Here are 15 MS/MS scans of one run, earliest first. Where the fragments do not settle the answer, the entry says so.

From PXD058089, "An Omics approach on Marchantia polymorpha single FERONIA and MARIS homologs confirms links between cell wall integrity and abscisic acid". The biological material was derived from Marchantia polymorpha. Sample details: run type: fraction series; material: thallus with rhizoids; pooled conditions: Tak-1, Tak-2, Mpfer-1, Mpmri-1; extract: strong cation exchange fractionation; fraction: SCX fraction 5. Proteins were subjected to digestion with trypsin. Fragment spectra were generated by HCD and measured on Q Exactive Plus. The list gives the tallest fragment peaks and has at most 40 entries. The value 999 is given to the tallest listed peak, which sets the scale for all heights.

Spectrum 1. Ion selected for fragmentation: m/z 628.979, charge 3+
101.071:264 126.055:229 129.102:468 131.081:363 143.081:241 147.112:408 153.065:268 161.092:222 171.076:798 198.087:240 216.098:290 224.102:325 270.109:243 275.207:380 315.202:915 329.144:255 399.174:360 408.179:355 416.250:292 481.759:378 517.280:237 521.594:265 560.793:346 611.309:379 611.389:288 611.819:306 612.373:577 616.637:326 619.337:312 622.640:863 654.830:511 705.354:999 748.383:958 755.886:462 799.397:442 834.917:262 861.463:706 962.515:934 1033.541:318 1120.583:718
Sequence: QSASTTSTSATIENTEKK selected as M+1
Est. probability: 99%
Also possible: none close
Modified residues: none; Monoisotopic mass: 1882.9120 Da; Backbone bonds with an ion: 14 of 17; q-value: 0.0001; Neutral mass: 1883.915 Da (M+1 peak)
Peak labels: [(705.354, "y13(2+)"), (748.383, "y6"), (962.515, "y8"), (622.640, "p-18(3+)"), (1120.583, "y10"), (861.463, "y7"), (654.830, "y12(2+)"), (129.102, "y1-18"), (755.886, "y14(2+)"), (799.397, "y15(2+)"), (147.112, "y1"), (275.207, "y2"), (611.309, "y11(2+)"), (481.759, "y8(2+)"), (560.793, "y10(2+)"), (1033.541, "y9"), (619.337, "y5"), (216.098, "b2"), (101.071, "a1"), (834.917, "y16(2+)"), (270.109, "b3-17"), (198.087, "b2-18"), (517.280, "y9(2+)")]

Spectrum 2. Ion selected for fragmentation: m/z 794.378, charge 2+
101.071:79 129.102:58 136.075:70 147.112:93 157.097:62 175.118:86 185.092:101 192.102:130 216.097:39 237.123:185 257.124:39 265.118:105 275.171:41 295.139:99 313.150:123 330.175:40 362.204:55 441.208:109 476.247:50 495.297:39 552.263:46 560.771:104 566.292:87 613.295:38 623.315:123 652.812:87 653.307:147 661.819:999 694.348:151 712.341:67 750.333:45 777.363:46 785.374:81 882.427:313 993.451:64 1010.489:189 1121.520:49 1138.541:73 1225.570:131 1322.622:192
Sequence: YTPSQQSTAFNSGAK selected as M+1
Est. probability: 99%
Also possible: none close
Modified residues: none; Monoisotopic mass: 1585.7372 Da; Backbone bonds with an ion: 12 of 14; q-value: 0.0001; Neutral mass: 1586.741 Da (M+1 peak)
Peak labels: [(661.819, "y13(2+)"), (882.427, "y9"), (1322.622, "y13"), (1010.489, "y10"), (237.123, "a2"), (694.348, "y7"), (653.307, "y13-17(2+)"), (313.150, "internal-PSQ"), (623.315, "y6"), (441.208, "internal-PSQQ"), (265.118, "b2"), (560.771, "y11-18(2+)"), (185.092, "internal-PS"), (295.139, "internal-PSQ-18"), (147.112, "y1"), (652.812, "y13-18(2+)"), (785.374, "p-17(2+)"), (101.071, "Q immonium"), (1138.541, "y11"), (136.075, "Y immonium"), (712.341, "y14(2+)"), (993.451, "y10-17"), (157.097, "internal-PS-28"), (129.102, "y1-18"), (362.204, "y4"), (476.247, "y5"), (1121.520, "y11-17"), (275.171, "y3"), (257.124, "internal-QQ"), (216.097, "internal-SQ"), (613.295, "y12(2+)")]

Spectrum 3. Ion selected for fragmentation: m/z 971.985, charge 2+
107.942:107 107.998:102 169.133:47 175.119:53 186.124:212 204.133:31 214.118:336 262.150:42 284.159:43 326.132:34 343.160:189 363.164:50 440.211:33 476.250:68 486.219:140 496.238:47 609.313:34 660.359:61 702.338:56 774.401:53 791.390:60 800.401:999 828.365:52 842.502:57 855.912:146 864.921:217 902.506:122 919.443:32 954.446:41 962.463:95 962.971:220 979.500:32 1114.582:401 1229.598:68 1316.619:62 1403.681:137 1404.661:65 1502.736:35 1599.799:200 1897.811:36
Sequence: NVEPVSSDPDKNGELVSR selected as M+1
Est. probability: 99%
Also possible: none close
Modified residues: none; Monoisotopic mass: 1940.9439 Da; Backbone bonds with an ion: 12 of 17; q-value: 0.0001; Neutral mass: 1941.955 Da (M+1 peak)
Peak labels: [(800.401, "y15(2+)"), (1114.582, "y10"), (214.118, "b2"), (962.971, "p-17(2+)"), (864.921, "y16(2+)"), (186.124, "a2"), (1599.799, "y15"), (343.160, "b3"), (855.912, "y16-18(2+)"), (486.219, "internal-PVSSD"), (1403.681, "y13"), (902.506, "y8"), (962.463, "p-18(2+)"), (1229.598, "y11"), (1316.619, "y12"), (660.359, "y6"), (791.390, "y15-18(2+)"), (702.338, "y13(2+)"), (774.401, "y7"), (175.119, "y1"), (828.365, "b8"), (284.159, "internal-PVS"), (262.150, "y2"), (1502.736, "y14"), (326.132, "b3-17"), (440.211, "b4")]

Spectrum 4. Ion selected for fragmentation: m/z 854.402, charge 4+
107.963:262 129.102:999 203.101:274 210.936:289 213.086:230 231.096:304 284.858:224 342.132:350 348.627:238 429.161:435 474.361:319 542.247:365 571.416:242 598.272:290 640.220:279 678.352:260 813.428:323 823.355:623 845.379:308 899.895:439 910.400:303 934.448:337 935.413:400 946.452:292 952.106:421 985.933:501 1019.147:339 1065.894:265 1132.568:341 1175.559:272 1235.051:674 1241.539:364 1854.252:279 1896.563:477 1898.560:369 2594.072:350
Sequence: ETESIASVKPSAATATAGEDKEAASTSTETEESK selected as M+1
Est. probability: 60%
Also possible: something unlisted - 40%
Neutral mass: 3413.579 Da (M+1 peak)
Peak labels: [(129.102, "y1-18"), (1235.051, "y25(2+)"), (823.355, "y7"), (985.933, "y19(2+)"), (899.895, "y17(2+)"), (429.161, "b4-18"), (952.106, "y29(3+)"), (935.413, "y18(2+)"), (542.247, "b5-18"), (342.132, "b3-18"), (231.096, "b2"), (910.400, "y8"), (203.101, "a2"), (213.086, "b2-18")]

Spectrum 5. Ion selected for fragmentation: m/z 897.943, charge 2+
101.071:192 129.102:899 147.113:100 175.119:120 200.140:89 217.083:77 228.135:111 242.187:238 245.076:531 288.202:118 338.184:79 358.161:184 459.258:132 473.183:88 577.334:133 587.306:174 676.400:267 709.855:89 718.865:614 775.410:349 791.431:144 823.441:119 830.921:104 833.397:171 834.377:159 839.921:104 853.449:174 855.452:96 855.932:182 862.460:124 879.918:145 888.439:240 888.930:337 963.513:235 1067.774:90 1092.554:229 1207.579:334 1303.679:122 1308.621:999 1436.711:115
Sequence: DEIKTDETADVTTLSR selected as M+1
Est. probability: 99%
Also possible: none close
Modified residues: none; Monoisotopic mass: 1792.8691 Da; Backbone bonds with an ion: 12 of 15; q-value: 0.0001; Neutral mass: 1793.871 Da (M+1 peak)
Peak labels: [(1308.621, "y12"), (718.865, "y13(2+)"), (245.076, "b2"), (775.410, "y14(2+)"), (888.930, "p-17(2+)"), (1207.579, "y11"), (676.400, "y6"), (888.439, "p-18(2+)"), (242.187, "internal-IK"), (963.513, "y9"), (1092.554, "y10"), (358.161, "b3"), (587.306, "b5"), (791.431, "y7"), (577.334, "y5"), (459.258, "y4-17"), (862.460, "y8"), (175.119, "y1"), (1436.711, "y13"), (830.921, "y15-18(2+)"), (839.921, "y15(2+)"), (709.855, "y13-18(2+)"), (217.083, "a2")]

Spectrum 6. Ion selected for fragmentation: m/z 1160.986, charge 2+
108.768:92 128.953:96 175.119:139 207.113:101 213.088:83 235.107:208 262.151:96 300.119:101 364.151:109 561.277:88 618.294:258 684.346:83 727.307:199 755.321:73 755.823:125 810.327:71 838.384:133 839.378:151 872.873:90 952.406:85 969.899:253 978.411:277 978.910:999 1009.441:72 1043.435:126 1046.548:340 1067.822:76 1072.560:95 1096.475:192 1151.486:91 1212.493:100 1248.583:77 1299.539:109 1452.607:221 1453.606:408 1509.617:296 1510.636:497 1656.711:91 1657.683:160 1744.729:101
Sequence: YAEPDSFGPGSDSGNGYGGNQSR selected as M+2
Est. probability: 95%
Also possible: none close
Modified residues: none; Monoisotopic mass: 2317.9472 Da; Backbone bonds with an ion: 12 of 22; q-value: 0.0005; Neutral mass: 2319.957 Da (M+2 peak)
Peak labels: [(978.910, "y20(2+)+i"), (1453.606, "y15+i"), (1509.617, "y16"), (978.411, "y20(2+)"), (618.294, "y6"), (969.899, "y20-17(2+)"), (1452.607, "y15"), (235.107, "b2"), (1096.475, "y11"), (175.119, "y1"), (838.384, "y8"), (755.823, "y16(2+)+i"), (364.151, "b3"), (300.119, "internal-PDS"), (207.113, "a2"), (262.151, "y2"), (1151.486, "p-17(2+)"), (1656.711, "y17"), (561.277, "y5"), (213.088, "internal-PD"), (755.321, "y16(2+)"), (1009.441, "y10"), (810.327, "b7")]

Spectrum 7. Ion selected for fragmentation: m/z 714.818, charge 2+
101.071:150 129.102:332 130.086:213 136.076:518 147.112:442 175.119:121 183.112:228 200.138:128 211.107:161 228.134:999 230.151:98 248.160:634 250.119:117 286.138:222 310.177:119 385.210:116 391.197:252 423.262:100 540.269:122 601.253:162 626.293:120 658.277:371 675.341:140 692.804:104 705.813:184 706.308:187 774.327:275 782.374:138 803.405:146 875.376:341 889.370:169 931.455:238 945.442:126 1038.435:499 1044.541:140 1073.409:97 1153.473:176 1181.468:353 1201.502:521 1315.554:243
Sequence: LNYYTPDYETK and a sodium ion in place of a proton (+21.982 Da), position not fixed by the fragments
Est. probability: 90%
Also possible: none close
Neutral mass: 1427.621 Da
Peak labels: [(228.134, "b2"), (248.160, "y2"), (1201.502, "y9"), (136.076, "Y immonium"), (1038.435, "y8"), (147.112, "y1"), (658.277, "y10(2+)"), (1181.468, "b9"), (875.376, "y7"), (129.102, "y1-18"), (774.327, "y6"), (391.197, "b3"), (1315.554, "y10"), (130.086, "y1-17"), (706.308, "p-17(2+)"), (705.813, "p-18(2+)"), (1153.473, "a9"), (889.370, "b7"), (601.253, "y9(2+)"), (211.107, "b2-17"), (200.138, "a2"), (540.269, "y4"), (230.151, "y2-18")]

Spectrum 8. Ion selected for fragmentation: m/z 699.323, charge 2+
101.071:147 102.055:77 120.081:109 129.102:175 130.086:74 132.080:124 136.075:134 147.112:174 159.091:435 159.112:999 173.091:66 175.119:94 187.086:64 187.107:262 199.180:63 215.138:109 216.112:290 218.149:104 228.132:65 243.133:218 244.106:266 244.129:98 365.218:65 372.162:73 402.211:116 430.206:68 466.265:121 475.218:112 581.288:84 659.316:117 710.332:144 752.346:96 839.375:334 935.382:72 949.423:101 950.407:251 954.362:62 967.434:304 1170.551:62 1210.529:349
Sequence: SVGWQEEDTFAK selected as M+1
Est. probability: 99%
Also possible: none close
Modified residues: none; Monoisotopic mass: 1395.6307 Da; Backbone bonds with an ion: 10 of 11; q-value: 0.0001; Neutral mass: 1396.631 Da (M+1 peak)
Peak labels: [(159.112, "a2"), (159.091, "W immonium"), (1210.529, "y10"), (839.375, "y7"), (967.434, "y8"), (216.112, "internal-GW-28"), (244.106, "internal-GW"), (187.107, "b2"), (950.407, "y8-17"), (129.102, "y1-18"), (147.112, "y1"), (101.071, "Q immonium"), (710.332, "y6"), (466.265, "y4"), (402.211, "a4"), (475.218, "y8-18(2+)"), (120.081, "F immonium"), (218.149, "y2"), (949.423, "y8-18"), (244.129, "b3"), (581.288, "y5"), (102.055, "E immonium"), (130.086, "y1-17"), (372.162, "internal-GWQ"), (430.206, "b4"), (365.218, "y3")]

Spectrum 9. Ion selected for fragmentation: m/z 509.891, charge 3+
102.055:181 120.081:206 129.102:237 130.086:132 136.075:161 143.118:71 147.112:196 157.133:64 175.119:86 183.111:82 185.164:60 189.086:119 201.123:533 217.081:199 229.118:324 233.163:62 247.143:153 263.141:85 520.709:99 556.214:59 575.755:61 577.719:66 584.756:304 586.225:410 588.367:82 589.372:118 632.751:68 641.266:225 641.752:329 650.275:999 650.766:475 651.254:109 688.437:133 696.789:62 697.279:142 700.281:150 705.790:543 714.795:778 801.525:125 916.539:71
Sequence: VEMGANWVEGVNGK, carrying a calcium ion in place of two protons (+37.947 Da) at an undetermined site
Est. probability: 40%
Also possible: something unlisted - 60%
Neutral mass: 1526.651 Da
Peak labels: [(650.275, "y12(2+)"), (714.795, "y13(2+)"), (705.790, "y13-18(2+)"), (201.123, "a2"), (229.118, "b2"), (584.756, "y11(2+)"), (129.102, "y1-18"), (147.112, "y1"), (102.055, "E immonium"), (130.086, "y1-17"), (575.755, "y11-18(2+)")]

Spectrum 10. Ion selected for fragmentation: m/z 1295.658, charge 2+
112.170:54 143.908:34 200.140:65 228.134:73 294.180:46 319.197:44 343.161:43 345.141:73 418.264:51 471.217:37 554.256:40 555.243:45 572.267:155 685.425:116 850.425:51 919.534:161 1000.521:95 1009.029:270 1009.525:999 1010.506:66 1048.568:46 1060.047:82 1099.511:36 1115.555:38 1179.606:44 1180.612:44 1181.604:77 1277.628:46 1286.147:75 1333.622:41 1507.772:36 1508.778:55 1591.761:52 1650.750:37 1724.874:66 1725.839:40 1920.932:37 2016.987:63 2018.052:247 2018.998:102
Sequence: NIDQTPPVSESQ[Deamidated]LMEPHPAVVATK selected as M+1
Est. probability: 65%
Also possible: NIDQTPPVSESQLMEPHPAVVATK selected as M+2 - 25%
Neutral mass: 2589.301 Da (M+1 peak)
Peak labels, taking the likeliest candidate: [(1009.525, "y19(2+)"), (2018.052, "y19"), (919.534, "y9"), (572.267, "b5"), (685.425, "y7"), (1000.521, "y19-18(2+)"), (1060.047, "y20(2+)"), (1181.604, "y22(2+)"), (1286.147, "p-18(2+)"), (345.141, "internal-DQT"), (228.134, "b2"), (1724.874, "y16"), (200.140, "a2"), (1508.778, "y14"), (418.264, "y4"), (294.180, "internal-PPV"), (1048.568, "y10"), (555.243, "b5-17"), (1180.612, "y11+i"), (319.197, "y3"), (1179.606, "y11"), (343.161, "b3"), (554.256, "b5-18"), (1115.555, "y21-17(2+)"), (471.217, "b4")]

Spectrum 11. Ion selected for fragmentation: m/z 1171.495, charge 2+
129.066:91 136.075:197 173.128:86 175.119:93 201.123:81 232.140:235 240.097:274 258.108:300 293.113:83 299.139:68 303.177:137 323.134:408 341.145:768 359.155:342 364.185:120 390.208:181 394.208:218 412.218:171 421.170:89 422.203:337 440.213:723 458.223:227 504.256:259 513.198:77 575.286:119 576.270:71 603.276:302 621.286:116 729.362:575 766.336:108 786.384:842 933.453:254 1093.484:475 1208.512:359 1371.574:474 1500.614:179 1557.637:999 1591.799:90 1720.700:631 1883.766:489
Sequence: EQTVYYGEYDC[Carbamidomethyl]FGPGANSAGR selected as M+1
Est. probability: 99%
Also possible: none close
Modified residues: carbamidomethylation on C11; Monoisotopic mass: 2339.9753 Da; Backbone bonds with an ion: 18 of 20; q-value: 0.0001; Neutral mass: 2340.975 Da (M+1 peak)
Peak labels: [(1557.637, "y15"), (786.384, "y9"), (341.145, "b3-18"), (440.213, "b4-18"), (1720.700, "y16"), (729.362, "y8"), (1883.766, "y17"), (1093.484, "y11"), (1371.574, "y13"), (1208.512, "y12"), (359.155, "b3"), (603.276, "b5-18"), (258.108, "b2"), (240.097, "b2-18"), (504.256, "y5"), (933.453, "y10"), (232.140, "y2"), (458.223, "b4"), (136.075, "Y immonium"), (390.208, "y4"), (1500.614, "y14"), (303.177, "y3"), (364.185, "internal-TVY"), (575.286, "y6"), (621.286, "b5"), (766.336, "b6-18"), (175.119, "y1"), (129.066, "internal-GA"), (173.128, "internal-TV-28"), (293.113, "internal-EY"), (201.123, "internal-TV"), (513.198, "internal-YYGE")]

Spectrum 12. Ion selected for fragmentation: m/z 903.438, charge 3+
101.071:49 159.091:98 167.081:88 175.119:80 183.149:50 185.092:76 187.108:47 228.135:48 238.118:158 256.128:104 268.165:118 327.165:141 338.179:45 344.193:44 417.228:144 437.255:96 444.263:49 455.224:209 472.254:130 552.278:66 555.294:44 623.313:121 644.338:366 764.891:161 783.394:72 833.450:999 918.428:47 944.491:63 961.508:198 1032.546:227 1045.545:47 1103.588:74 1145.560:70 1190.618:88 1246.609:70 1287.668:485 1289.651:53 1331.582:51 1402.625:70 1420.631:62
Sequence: VSVWTTGNSSADGSAPSAAQPIADVYR selected as M+1
Est. probability: 99%
Also possible: none close
Modified residues: none; Monoisotopic mass: 2706.2885 Da; Backbone bonds with an ion: 13 of 26; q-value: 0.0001; Neutral mass: 2707.292 Da (M+1 peak)
Peak labels: [(833.450, "y7"), (1287.668, "y12"), (644.338, "y12(2+)"), (1032.546, "y9"), (455.224, "internal-PSAAQ"), (961.508, "y8"), (238.118, "internal-SAP-18"), (417.228, "y7(2+)"), (327.165, "internal-APSA"), (472.254, "b4"), (623.313, "y5"), (268.165, "b3-18"), (256.128, "internal-SAP"), (159.091, "W immonium"), (437.255, "y3"), (1190.618, "y11"), (167.081, "internal-PS-18"), (175.119, "y1"), (185.092, "internal-PS"), (1103.588, "y10"), (1402.625, "b15-18"), (552.278, "y4"), (944.491, "y8-17"), (1420.631, "b15"), (1331.582, "b14-18"), (101.071, "Q immonium"), (444.263, "a4"), (187.108, "b2"), (338.179, "y2"), (555.294, "b5-18")]

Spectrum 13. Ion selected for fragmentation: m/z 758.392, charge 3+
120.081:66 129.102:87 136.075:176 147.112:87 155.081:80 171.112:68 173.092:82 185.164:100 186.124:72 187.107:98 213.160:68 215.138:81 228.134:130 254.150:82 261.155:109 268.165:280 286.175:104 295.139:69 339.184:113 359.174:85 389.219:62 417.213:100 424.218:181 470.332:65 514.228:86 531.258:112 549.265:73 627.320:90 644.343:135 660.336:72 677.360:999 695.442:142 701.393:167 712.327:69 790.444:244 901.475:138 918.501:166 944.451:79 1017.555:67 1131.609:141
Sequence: ATLMNIADNPTNVQLPGVYNK
Est. probability: 99%
Also possible: none close
Modified residues: none; Monoisotopic mass: 2272.1522 Da; Backbone bonds with an ion: 13 of 20; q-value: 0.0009; Neutral mass: 2272.154 Da
Peak labels: [(677.360, "y6"), (268.165, "b3-18"), (790.444, "y7"), (424.218, "y3"), (136.075, "Y immonium"), (918.501, "y8"), (1131.609, "y10"), (901.475, "y8-17"), (644.343, "b6"), (228.134, "internal-NI"), (339.184, "y6(2+)"), (531.258, "b5"), (261.155, "y2"), (286.175, "b3"), (417.213, "b4"), (627.320, "b6-17"), (129.102, "y1-18"), (147.112, "y1"), (514.228, "b5-17"), (359.174, "internal-LMN"), (173.092, "b2"), (254.150, "internal-PGV"), (215.138, "internal-TL"), (155.081, "b2-18"), (944.451, "b9"), (660.336, "y6-17"), (389.219, "a4")]

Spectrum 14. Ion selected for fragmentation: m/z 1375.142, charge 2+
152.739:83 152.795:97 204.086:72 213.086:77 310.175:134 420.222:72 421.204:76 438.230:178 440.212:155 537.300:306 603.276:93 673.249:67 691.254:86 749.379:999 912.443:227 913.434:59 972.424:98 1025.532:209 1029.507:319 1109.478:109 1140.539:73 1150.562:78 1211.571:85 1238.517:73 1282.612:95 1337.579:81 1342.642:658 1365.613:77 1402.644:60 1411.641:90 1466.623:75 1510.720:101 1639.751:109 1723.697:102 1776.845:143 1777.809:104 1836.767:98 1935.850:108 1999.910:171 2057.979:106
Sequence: GEM[Oxidation]DLEPLAHEVEAADLYPDVQYK selected as M+1
Est. probability: 99%
Also possible: none close
Modified residues: oxidation on M3; Monoisotopic mass: 2747.2636 Da; Backbone bonds with an ion: 15 of 23; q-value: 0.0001; Neutral mass: 2748.269 Da (M+1 peak)
Peak labels: [(749.379, "y6"), (1029.507, "y18(2+)"), (537.300, "y4"), (912.443, "y7"), (1025.532, "y8"), (438.230, "y3"), (1999.910, "b18"), (440.212, "internal-PDVQ"), (1776.845, "y15"), (310.175, "y2"), (1639.751, "y14"), (1109.478, "b10"), (2057.979, "y18"), (1723.697, "b16"), (1510.720, "y13"), (972.424, "b9"), (1282.612, "y11"), (603.276, "internal-PDVQY"), (1411.641, "y12"), (691.254, "b6"), (1211.571, "y10"), (1337.579, "b12"), (1150.562, "y20(2+)"), (213.086, "internal-PD"), (1365.613, "p-18(2+)"), (421.204, "y3-17"), (1466.623, "b13"), (1238.517, "b11"), (1140.539, "y9"), (420.222, "y3-18"), (673.249, "b6-18")]

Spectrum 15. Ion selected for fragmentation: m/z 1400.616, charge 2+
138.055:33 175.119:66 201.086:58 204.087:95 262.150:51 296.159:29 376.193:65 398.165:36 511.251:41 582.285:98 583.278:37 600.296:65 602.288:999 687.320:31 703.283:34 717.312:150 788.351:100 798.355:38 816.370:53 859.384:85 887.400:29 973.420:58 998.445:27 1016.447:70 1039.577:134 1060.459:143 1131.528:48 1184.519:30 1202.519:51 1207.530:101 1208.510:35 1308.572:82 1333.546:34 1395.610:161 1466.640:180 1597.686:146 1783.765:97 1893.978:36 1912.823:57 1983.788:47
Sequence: EALSQASEAEWMASTFSNAADPENSR selected as M+1
Est. probability: 99%
Also possible: none close
Modified residues: none; Monoisotopic mass: 2798.2090 Da; Backbone bonds with an ion: 19 of 25; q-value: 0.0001; Neutral mass: 2799.217 Da (M+1 peak)
Peak labels: [(602.288, "y5"), (1466.640, "y14"), (1395.610, "y13"), (717.312, "y6"), (1597.686, "y15"), (1060.459, "y10"), (1207.530, "y11"), (788.351, "y7"), (582.285, "b6-18"), (1783.765, "y16"), (859.384, "y8"), (1308.572, "y12"), (1016.447, "b10"), (175.119, "y1"), (600.296, "b6"), (376.193, "y3"), (973.420, "y9"), (201.086, "b2"), (1912.823, "y17"), (816.370, "b8"), (1202.519, "b11"), (262.150, "y2"), (511.251, "b5-18"), (798.355, "b8-18"), (1184.519, "b11-18"), (296.159, "b3-18"), (887.400, "b9"), (998.445, "b10-18")]